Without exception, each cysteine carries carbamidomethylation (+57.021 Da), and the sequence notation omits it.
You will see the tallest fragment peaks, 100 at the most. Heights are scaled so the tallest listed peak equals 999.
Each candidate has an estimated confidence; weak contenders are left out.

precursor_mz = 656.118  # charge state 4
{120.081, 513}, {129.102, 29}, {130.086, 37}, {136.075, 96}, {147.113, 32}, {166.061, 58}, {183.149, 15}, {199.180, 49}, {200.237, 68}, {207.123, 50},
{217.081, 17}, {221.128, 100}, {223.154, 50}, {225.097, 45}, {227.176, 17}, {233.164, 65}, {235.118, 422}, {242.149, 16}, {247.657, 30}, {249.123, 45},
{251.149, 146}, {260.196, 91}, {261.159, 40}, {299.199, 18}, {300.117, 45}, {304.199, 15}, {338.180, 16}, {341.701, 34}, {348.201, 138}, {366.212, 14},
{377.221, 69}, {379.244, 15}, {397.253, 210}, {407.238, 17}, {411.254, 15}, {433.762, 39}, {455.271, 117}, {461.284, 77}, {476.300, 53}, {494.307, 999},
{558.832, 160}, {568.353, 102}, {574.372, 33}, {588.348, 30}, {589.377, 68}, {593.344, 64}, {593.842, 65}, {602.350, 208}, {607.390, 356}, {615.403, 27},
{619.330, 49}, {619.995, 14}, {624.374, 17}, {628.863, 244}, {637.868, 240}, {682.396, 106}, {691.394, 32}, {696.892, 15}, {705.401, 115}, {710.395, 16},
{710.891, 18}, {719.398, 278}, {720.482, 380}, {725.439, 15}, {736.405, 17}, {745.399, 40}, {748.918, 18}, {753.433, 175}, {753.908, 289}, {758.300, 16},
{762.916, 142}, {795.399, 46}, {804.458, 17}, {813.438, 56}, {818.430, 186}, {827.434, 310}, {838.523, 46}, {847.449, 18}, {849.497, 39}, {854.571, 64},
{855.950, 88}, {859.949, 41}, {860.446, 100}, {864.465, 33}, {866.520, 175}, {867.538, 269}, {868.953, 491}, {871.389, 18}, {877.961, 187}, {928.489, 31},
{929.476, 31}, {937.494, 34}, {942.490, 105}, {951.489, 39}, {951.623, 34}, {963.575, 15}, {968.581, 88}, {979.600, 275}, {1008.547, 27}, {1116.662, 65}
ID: (+43.01)-RAALLNAILHSAYSETFLLPHLK
Reliability: 0.99
Modified residues: carbamylation on the N-terminus; Elemental formula: C121H193N33O32; Protein: Nucleolar protein 11 (NOL11, Q9H8H0); Precursor neutral mass: 2620.443 Da; Residues the ladder does not order: R1-L4
Peaks accounted for: immonium F at 120.08, y1-H2O at 129.10, y1-NH3 at 130.09, immonium Y at 136.08, y1 at 147.11, internal-LL-CO at 199.18, internal-PH-CO at 207.12, internal-SE at 217.08, internal-TF-CO at 221.13, internal-LH-CO at 223.15, internal-HS at 225.10, internal-LL at 227.18, internal-FL-CO at 233.16, internal-PH at 235.12, y4^2 at 247.66, internal-TF at 249.12, internal-LH at 251.15, y2 at 260.20, internal-FL at 261.16, y5^2 at 304.20, internal-LHS at 338.18, b6^2 at 341.70, internal-LPH at 348.20, b7^2 at 377.22, y3-H2O at 379.24, y3 at 397.25, b8^2 at 433.76, b4 at 455.27, internal-LLPH at 461.28, y4 at 494.31, b10^2 at 558.83, b5 at 568.35, b11-H2O^2 at 593.34, b11-H2O^2 M+1 at 593.84, b11^2 at 602.35, y5 at 607.39, b12-H2O^2 at 628.86, b12^2 at 637.87, b6 at 682.40, b13-H2O^2 at 710.40, b13-NH3^2 at 710.89, b13^2 at 719.40, a7 at 725.44, b7-NH3 at 736.41, b7 at 753.43, b14-H2O^2 at 753.91, b14^2 at 762.92, b15-H2O^2 at 818.43, b15^2 at 827.43, a8 at 838.52, b8-NH3 at 849.50, b8 at 866.52, y7 at 867.54, b16-H2O^2 at 868.95, b16^2 at 877.96, b17-H2O^2 at 942.49, b17^2 at 951.49, y8 at 968.58, b9 at 979.60, b10 at 1116.66

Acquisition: Sample species: Homo sapiens. Sample details: run type: fraction series; strain: HEK293; material: cells; dose: 1 mg peptide; fraction: 06. Digestion: trypsin. Peptides were fragmented with HCD.